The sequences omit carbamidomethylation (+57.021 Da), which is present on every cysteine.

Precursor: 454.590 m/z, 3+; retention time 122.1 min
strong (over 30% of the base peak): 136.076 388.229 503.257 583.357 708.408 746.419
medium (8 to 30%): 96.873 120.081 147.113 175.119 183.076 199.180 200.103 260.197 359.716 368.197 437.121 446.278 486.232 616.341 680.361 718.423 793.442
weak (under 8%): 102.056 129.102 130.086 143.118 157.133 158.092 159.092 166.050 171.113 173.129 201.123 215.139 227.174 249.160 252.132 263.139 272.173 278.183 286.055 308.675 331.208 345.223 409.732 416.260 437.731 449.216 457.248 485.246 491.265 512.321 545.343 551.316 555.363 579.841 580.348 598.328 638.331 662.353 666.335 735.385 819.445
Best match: LRELAYLN[Deamidated]GGVR
Conf.: very strong
Chemical formula: C60H100N18O18; Calculated monoisotopic mass: 1360.7463 Da; Bond coverage: 7 of 11; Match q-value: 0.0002
Marked peaks:
| m/z | ion |
|---|---|
| 503.257 | y5 |
| 746.419 | b6 |
| 136.076 | imm. Y |
| 583.357 | b5 |
| 388.229 | y4 |
| 616.341 | y6 |
| 718.423 | a6 |
| 175.119 | y1 |
| 486.232 | y5-NH3 |
| 555.363 | a5 |
| 512.321 | b4 |
| 331.208 | y3 |
| 308.675 | y6(2+) |
| 252.132 | y5(2+) |
| 102.056 | imm. E |
| 158.092 | y1-NH3 |

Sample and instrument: The sample: organism: Synechococcus; treatment: cyanophage infection. Digested with trypsin. Run on Q Exactive, fragmented with HCD.